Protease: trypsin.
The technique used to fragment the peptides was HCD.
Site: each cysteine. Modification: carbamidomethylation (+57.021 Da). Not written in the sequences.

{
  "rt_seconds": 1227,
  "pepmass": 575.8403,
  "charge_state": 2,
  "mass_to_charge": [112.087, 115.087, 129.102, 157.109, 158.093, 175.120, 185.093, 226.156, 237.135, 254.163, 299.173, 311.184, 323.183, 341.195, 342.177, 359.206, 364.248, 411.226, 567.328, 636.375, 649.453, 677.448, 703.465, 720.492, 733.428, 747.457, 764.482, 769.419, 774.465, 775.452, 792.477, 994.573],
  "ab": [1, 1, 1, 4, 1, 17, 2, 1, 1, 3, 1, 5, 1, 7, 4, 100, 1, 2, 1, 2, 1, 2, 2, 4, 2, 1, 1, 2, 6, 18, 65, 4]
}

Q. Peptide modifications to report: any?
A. No, none.

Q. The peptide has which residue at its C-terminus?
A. It is arginine (R).

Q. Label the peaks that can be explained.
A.
359.21: y3
792.48: b7
775.45: b7-NH3
175.12: y1
341.20: y3-H2O
774.47: b7-H2O
994.57: y9
157.11: y1-H2O
342.18: y3-NH3
254.16: b2
769.42: y7
411.23: int PVVD
636.38: int PKPVVD
185.09: int PS
677.45: b6
567.33: p-NH3²⁺
237.14: b2-NH3
226.16: int PK
764.48: a7
158.09: y1-NH3
112.09: imm. R-NH3
364.25: b3-H2O
649.45: a6

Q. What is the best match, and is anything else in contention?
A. RPKPVVDPSR [confident, 99%]

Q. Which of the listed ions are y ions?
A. y1, y3, y7 and y9.

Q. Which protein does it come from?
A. Serine/threonine-protein kinase PAK 6 (PAK6, Q9NQU5), residues 49 to 58.

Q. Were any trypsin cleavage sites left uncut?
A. Missed sites: 0.